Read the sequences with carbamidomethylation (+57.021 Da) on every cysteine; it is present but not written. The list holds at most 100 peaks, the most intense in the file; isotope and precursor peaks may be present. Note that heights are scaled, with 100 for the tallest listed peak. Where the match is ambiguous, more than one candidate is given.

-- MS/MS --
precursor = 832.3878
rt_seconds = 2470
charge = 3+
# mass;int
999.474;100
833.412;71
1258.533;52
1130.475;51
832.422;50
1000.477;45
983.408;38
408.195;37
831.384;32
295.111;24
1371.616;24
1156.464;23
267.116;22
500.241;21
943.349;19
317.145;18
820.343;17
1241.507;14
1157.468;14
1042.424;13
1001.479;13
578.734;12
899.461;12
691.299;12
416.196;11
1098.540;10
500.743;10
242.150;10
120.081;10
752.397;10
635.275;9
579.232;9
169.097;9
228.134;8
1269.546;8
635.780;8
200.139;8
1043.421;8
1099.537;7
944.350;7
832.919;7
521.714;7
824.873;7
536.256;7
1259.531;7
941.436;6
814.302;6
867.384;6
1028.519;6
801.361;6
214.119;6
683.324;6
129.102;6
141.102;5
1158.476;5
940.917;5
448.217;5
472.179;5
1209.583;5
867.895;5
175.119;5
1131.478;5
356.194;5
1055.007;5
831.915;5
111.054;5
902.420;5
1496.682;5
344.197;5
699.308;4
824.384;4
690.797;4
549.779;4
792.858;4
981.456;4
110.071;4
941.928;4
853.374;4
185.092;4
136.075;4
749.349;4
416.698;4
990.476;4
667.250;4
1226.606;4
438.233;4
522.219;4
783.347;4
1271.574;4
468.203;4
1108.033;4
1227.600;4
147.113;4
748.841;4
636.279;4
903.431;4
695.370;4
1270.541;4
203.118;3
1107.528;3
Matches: {"KM(+15.99)M(+15.99)DEFEVNIQVPAPEQQSDK": "99%"}
Calculated mass: 2494.1356 Da
Share of listed intensity explained: 40%
Backbone bonds with an ion: 11 of 20
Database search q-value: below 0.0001
Observed mass: 2494.142 Da
Fragment assignments: imm. F at 120.081; y1-H2O at 129.102; y1 at 147.113; int. NIQ at 356.194; y7²⁺ at 416.196; y7²⁺ M+1 at 416.698; b7²⁺ at 472.179; y9²⁺ at 500.241; y9²⁺ M+1 at 500.743; b8²⁺ at 521.714; b8²⁺ M+1 at 522.219; y10²⁺ at 549.779; b9²⁺ at 578.734; b9²⁺ M+1 at 579.232; b10²⁺ at 635.275; b10²⁺ M+1 at 635.780; b10²⁺ M+2 at 636.279; b5 at 667.250; b11-NH3²⁺ at 690.797; b11²⁺ at 699.308; b12²⁺ at 748.841; b12²⁺ M+1 at 749.349; b6 at 814.302; y8 at 902.420; b7 at 943.349; b7 M+1 at 944.350; y9-H2O at 981.456; y9 at 999.474; y9 M+1 at 1000.477; y9 M+2 at 1001.479; b8 at 1042.424; b8 M+1 at 1043.421; y10 at 1098.540; y10 M+1 at 1099.537; b9 at 1156.464; b9 M+1 at 1157.468; b9 M+2 at 1158.476; y11-NH3 at 1209.583; y11 at 1226.606; y11 M+1 at 1227.600; b10 at 1269.546; b10 M+1 at 1270.541; b12 at 1496.682
Looks chimeric with: M(+15.99)FLQFYENESGER, charge 2, m/z 833.36; its peaks: y1 at 175.119; b2 at 295.111; b3 at 408.195; y4 at 448.217; b4 at 536.256; b5 at 683.324; y6 at 691.299; y7 at 820.343; y8 at 983.408; y9 at 1130.475; y10 at 1258.533; y11 at 1371.616

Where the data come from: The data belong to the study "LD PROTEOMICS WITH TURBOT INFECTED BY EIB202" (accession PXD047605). Sample from Scophthalmus maximus. Sample conditions: material: liver lipid droplets; time: 48 hours post-injection; treatment: PBS injection (control). The peptides come from proteins digested with trypsin. The instrument was Q Exactive HF, and the fragmentation method was HCD.